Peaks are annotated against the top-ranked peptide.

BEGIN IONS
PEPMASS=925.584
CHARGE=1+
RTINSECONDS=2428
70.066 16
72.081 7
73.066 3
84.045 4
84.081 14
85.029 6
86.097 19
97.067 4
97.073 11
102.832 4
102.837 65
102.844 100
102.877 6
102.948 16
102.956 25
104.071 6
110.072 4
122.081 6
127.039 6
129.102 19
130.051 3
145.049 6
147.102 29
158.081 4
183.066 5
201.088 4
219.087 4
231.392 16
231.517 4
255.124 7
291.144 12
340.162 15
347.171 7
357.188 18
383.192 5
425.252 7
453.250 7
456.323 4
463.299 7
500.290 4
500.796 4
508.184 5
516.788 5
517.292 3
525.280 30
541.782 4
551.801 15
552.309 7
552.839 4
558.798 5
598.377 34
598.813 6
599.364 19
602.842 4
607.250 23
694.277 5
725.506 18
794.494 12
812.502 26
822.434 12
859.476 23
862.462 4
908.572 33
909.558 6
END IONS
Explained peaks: P immonium at 70.066; V immonium at 72.081; E-H2O immonium at 84.045; K-NH3 immonium at 84.081; L/I immonium at 86.097; b2+ at 201.088; b3+ at 357.188; b4-NH3+ at 453.250; y4+ at 456.323; b5+ at 598.377; y6+ at 725.506; b7+ at 794.494; parent-NH3+ at 908.572
Top candidate: AERIKPVL, 95%
Elemental formula: C42H76N12O11
Bonds covered: 5 of 7
Neutral mass: 924.577 Da

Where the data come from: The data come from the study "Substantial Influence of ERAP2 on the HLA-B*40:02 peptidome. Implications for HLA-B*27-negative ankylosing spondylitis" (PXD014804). The sample originates from Homo sapiens. Recorded for this sample: strain: HMy2.C1R transfected with HLA-B*40:02; material: B lymphoblastoid cells; extract: HLA class I-bound peptides (W6/32 immunoaffinity, acid elution). Undigested sample; no protease applied. Instrument: Q Exactive; fragmentation: HCD.